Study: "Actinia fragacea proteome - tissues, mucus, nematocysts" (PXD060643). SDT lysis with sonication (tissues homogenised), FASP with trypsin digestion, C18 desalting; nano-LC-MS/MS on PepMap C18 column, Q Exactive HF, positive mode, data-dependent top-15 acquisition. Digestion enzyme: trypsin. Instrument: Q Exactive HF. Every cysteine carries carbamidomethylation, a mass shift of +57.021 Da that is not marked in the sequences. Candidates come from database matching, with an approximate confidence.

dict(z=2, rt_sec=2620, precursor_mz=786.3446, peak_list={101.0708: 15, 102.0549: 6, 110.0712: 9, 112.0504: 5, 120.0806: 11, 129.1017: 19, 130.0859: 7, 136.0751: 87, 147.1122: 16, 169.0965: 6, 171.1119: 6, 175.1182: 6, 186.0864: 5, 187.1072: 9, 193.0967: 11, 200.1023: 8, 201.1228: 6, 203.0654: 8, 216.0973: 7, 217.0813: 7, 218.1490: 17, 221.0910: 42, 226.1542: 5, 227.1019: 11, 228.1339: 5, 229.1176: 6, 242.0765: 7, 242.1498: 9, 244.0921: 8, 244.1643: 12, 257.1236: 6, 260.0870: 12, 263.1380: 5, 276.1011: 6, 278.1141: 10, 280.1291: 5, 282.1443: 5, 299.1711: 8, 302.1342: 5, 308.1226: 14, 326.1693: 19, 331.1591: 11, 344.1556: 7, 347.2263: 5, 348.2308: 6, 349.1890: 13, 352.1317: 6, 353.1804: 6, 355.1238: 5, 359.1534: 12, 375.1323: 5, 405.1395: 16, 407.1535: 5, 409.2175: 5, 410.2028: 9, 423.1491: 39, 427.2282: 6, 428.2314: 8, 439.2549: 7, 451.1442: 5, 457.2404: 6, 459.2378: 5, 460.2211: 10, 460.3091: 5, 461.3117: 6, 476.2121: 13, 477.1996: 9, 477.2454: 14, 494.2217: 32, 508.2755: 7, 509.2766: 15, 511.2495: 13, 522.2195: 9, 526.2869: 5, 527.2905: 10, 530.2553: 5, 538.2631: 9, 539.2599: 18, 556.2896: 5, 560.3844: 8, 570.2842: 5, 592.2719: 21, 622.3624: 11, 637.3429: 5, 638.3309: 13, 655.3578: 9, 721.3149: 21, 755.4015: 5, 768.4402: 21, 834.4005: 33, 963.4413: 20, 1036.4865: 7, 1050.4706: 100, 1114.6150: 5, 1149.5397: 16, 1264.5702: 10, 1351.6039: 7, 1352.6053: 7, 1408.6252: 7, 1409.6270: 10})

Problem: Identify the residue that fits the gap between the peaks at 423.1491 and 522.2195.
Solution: The gap is 99.0704, which matches valine (V), residue mass 99.0684.

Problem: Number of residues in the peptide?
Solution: 14 residues in total.

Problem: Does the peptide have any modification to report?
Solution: No, nothing to report.

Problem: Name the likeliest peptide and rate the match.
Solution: {"YGSDVSELEDQMAK": 0.99}

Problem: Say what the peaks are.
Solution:
* 147.1122 = y1
* 218.1490 = y2
* 349.1890 = y3
* 477.2454 = y4
* 592.2719 = y5
* 721.3149 = y6
* 834.4005 = y7
* 963.4413 = y8
* 1050.4706 = y9
* 1149.5397 = y10
* 1264.5702 = y11
* 1351.6039 = y12
* 1408.6252 = y13
* 221.0910 = b2
* 308.1226 = b3
* 423.1491 = b4
* 522.2195 = b5
* 129.1017 = y1-H2O
* 130.0859 = y1-NH3
* 201.1228 = y2-NH3
* 459.2378 = y4-H2O
* 460.2211 = y4-NH3
* 405.1395 = b4-H2O
* 193.0967 = a2
* 280.1291 = a3
* 494.2217 = a5
* 169.0965 = int. VS-H2O
* 187.1072 = int. VS
* 203.0654 = int. SD
* 216.0973 = int. DQ-CO
* 217.0813 = int. SE
* 242.0765 = int. GSD-H2O
* 244.0921 = int. DQ
* 260.0870 = int. GSD
* 302.1342 = int. SDV
* 359.1534 = int. GSDV
* 375.1323 = int. DQM
* 101.0708 = imm Q
* 102.0549 = imm E
* 136.0751 = imm Y
* 1352.6053 = y12+i
* 1409.6270 = y13+i

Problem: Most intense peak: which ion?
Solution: The peak at m/z 1050.4706 is y9: the last 9 residues (SELEDQMAK), charge 1+.

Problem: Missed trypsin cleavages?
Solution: The peptide contains none.

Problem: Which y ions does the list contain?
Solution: y1, y2, y3, y4, y5, y6, y7, y8, y9, y10, y11, y12 and y13.

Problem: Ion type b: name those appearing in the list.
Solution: b2, b3, b4 and b5.